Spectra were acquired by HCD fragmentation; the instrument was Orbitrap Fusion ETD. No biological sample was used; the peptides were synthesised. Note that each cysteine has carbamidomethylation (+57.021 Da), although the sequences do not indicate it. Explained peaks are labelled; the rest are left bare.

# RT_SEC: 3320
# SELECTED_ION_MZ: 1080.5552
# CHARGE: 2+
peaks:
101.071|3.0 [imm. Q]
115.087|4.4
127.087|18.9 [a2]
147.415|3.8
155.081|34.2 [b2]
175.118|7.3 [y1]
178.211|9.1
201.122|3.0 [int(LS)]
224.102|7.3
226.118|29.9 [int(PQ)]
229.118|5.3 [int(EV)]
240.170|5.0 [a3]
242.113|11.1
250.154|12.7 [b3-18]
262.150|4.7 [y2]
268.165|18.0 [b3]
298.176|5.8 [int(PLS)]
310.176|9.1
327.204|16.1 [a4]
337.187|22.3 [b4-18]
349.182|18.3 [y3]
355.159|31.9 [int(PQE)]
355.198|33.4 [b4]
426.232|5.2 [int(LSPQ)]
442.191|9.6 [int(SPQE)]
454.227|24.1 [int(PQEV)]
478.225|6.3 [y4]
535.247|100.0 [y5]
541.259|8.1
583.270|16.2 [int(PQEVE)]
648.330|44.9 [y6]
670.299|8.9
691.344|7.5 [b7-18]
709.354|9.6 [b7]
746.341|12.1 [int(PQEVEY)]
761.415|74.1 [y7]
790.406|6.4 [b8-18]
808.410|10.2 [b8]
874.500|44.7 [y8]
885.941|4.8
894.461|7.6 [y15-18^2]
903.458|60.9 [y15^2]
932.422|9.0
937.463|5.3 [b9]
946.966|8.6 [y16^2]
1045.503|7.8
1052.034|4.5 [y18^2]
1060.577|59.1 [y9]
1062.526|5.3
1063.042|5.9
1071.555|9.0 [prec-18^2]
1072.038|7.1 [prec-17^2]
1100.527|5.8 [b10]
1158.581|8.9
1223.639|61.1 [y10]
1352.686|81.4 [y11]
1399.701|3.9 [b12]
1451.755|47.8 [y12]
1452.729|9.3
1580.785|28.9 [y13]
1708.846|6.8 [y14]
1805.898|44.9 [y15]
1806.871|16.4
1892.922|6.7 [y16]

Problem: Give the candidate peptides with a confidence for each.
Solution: GPLSPQEVEYWILIGESSR - very strong, 99%

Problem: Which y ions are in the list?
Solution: y1, y2, y3, y4, y5, y6, y7, y8, y9, y10, y11, y12, y13, y14, y15, y16 and y18.